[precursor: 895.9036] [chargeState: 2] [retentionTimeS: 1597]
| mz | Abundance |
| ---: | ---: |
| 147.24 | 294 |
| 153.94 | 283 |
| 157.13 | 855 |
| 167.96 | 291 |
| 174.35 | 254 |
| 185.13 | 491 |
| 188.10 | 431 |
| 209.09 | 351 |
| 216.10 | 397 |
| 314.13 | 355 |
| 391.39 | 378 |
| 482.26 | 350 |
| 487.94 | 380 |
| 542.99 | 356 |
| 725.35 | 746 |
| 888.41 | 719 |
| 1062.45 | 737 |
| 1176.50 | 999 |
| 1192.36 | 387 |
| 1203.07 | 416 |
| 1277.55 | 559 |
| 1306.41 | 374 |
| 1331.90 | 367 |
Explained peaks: 157.13: a2, 185.13: b2, 188.10: int. NT-CO, 216.10: int. NT, 482.26: y4, 725.35: y6, 888.41: y7, 1062.45: y8, 1176.50: y9, 1277.55: y10
Assignment: AINTNTNC[+71.0371]YNESTFK
Confidence in the match: fairly high
Modified residues: propionamide on C8
Mass error: -0.8 ppm
Bonds covered: 7 of 14
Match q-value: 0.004
Protein: PKD domain containing protein (Fjoh_1123, A5FKW5)

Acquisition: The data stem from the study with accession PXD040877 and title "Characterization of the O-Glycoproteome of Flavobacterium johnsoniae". The sample was taken from Flavobacterium johnsoniae UW101. The sample: strain: UW101; extract: SDS-PAGE gel bands, trypsin digest. The sample was digested using trypsin. These spectra were measured on Orbitrap Fusion Lumos.